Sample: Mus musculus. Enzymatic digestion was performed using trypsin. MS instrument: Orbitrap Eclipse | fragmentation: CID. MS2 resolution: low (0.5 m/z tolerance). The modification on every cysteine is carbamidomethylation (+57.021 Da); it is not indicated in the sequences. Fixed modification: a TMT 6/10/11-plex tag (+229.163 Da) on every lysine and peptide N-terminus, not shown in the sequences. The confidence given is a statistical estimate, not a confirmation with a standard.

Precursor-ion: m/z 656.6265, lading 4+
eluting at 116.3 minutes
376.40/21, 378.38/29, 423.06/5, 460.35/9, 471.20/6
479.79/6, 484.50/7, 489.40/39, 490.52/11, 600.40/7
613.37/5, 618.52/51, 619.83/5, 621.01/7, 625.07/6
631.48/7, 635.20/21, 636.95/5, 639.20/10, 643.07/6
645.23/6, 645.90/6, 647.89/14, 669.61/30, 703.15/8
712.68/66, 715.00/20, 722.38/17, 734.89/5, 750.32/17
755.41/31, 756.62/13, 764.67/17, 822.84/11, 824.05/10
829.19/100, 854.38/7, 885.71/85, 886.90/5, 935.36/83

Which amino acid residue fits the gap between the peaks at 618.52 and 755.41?
Subtraction gives 136.89, which matches the residue mass of histidine (H) (137.06).

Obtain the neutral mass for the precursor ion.
2622.477 Da, which is the difference m/z − 1.00728 multiplied by 4.

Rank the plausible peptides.
TELPRDTLLCVEIVHELK
Match confidence: 99%
Close rivals: none close

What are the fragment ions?
y1 376.40
y4^2 378.38
b2 460.35
y2 489.40
y2+i 490.52
y3 618.52
b9^2 635.20
b15^3 or y9-18^2 669.61
b16^3 712.68
b10^2 715.00
y16^3 722.38
b17^3 750.32
y4 755.41
b11^2 764.67
b12^2 829.19
b13^2 885.71
b14^2 935.36

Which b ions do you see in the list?
b2, b9, b10, b11, b12, b13, b14, b16 and b17.